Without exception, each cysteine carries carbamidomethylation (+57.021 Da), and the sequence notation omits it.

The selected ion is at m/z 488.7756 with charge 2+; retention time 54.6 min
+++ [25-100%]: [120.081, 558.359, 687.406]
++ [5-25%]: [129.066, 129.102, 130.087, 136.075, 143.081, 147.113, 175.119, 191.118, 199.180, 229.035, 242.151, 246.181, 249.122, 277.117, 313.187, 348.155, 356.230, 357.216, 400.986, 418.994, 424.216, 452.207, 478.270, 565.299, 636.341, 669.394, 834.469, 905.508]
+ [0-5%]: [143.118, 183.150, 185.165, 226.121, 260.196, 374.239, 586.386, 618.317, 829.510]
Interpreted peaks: 120.081 is immonium F | 687.406 is y6 | 558.359 is y5 | 129.102 is y1-H2O | 834.469 is y7 | 143.081 is b2 | 249.122 is internal-FE-CO | 277.117 is internal-FE | 147.113 is y1 | 246.181 is y2 | 669.394 is y6-H2O | 348.155 is internal-AFE | 242.151 is internal-LQ | 130.087 is y1-NH3 | 905.508 is y8 | 313.187 is internal-ALQ | 356.230 is y3-H2O | 357.216 is y3-NH3 | 374.239 is y3
Rank 1: AAFEALQVK
Certainty: confident, 99%
Chemical formula: C45H73N11O13
Error: -2.3 ppm
Matched intensity: 72%
Cleavages seen: 7 of 8
Protein's organism: Homo sapiens

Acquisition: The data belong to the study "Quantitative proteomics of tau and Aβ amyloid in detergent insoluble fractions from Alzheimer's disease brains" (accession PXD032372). Sample from Homo sapiens. Conditions of this sample: material: frontal cortex; clinical group: Alzheimer's disease. Digested with trypsin. Measured on Orbitrap Eclipse (HCD).